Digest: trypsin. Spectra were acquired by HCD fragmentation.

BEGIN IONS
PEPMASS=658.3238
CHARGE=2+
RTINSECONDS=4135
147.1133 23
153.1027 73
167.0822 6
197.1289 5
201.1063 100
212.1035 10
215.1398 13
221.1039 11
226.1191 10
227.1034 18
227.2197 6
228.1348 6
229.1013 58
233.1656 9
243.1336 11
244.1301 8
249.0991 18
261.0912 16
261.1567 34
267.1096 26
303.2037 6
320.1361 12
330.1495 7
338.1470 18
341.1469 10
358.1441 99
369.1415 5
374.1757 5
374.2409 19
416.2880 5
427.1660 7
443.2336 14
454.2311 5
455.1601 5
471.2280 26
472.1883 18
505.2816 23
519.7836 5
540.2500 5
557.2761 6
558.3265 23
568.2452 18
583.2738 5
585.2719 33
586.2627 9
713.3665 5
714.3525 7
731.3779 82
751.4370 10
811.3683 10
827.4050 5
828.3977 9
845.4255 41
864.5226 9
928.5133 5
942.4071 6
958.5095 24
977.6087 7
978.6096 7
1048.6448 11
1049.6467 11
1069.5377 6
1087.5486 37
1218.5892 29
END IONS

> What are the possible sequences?
  PMEINPEMLNK: 0.99

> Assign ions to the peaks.
147.1133  y1
261.1567  y2
374.2409  y3
505.2816  y4
731.3779  y6
845.4255  y7
958.5095  y8
1087.5486  y9
1218.5892  y10
229.1013  b2
358.1441  b3
471.2280  b4
585.2719  b5
811.3683  b7
942.4071  b8
244.1301  y2-NH3
713.3665  y6-H2O
714.3525  y6-NH3
827.4050  y7-H2O
828.3977  y7-NH3
1069.5377  y9-H2O
568.2452  b5-NH3
201.1063  a2
330.1495  a3
443.2336  a4
557.2761  a5
212.1035  NP internal
215.1398  EI-CO internal
227.1034  PE internal
228.1348  IN internal
243.1336  EI internal
261.0912  ME internal
341.1469  NPE internal
374.1757  MEI internal
454.2311  EINP internal
472.1883  NPEM internal

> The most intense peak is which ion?
m/z 201.1063 = a2; the first 2 residues (PM), charge 1+, minus CO.

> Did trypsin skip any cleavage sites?
There are none.

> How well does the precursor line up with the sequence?
Theoretical m/z = 658.3229, thus error = +1.4 ppm.